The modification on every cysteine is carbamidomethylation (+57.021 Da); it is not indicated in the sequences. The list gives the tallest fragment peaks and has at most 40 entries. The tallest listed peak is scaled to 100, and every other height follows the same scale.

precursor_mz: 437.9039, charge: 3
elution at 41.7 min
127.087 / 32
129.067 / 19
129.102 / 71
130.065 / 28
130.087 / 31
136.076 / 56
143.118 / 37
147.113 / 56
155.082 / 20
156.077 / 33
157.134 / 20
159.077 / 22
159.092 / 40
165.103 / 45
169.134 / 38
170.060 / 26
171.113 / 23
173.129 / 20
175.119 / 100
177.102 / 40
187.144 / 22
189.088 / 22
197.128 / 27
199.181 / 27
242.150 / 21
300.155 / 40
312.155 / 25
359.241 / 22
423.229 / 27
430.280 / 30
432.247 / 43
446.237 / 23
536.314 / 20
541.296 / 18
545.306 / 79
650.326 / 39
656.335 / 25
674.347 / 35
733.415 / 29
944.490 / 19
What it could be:
1. LGELAGPEDALAR, 99%
Molecular formula: C56H94N16O20
Calculated mass: 1310.6830 Da
Precursor error: +5.2 ppm
Matched intensity: 32%
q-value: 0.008
Source protein: Filensin (BFSP1, Q12934)
Position in protein: 78-90
Precursor neutral mass: 1310.690 Da
Fragment assignments:
| m/z | ion |
|---|---|
| 175.12 | y1 |
| 545.31 | y5 |
| 300.16 | b3 |
| 143.12 | a2 |
| 674.35 | y6 |
| 430.28 | y4 |
| 656.34 | y6-H2O |
| 171.11 | b2 |
| 359.24 | y3 |
| 242.15 | LAG internal |
| 541.30 | b6 |

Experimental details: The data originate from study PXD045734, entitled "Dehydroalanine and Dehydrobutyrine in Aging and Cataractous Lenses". The sample was obtained from Homo sapiens. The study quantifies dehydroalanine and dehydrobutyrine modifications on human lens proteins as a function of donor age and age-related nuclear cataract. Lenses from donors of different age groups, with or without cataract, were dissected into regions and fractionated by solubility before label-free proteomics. Conditions of this sample: material: lens fiber cells; extract: urea-insoluble fraction; lens region: outer nucleus. Enzymatic digestion was performed using trypsin. Peptides were fragmented with HCD and the spectra were recorded on Q Exactive.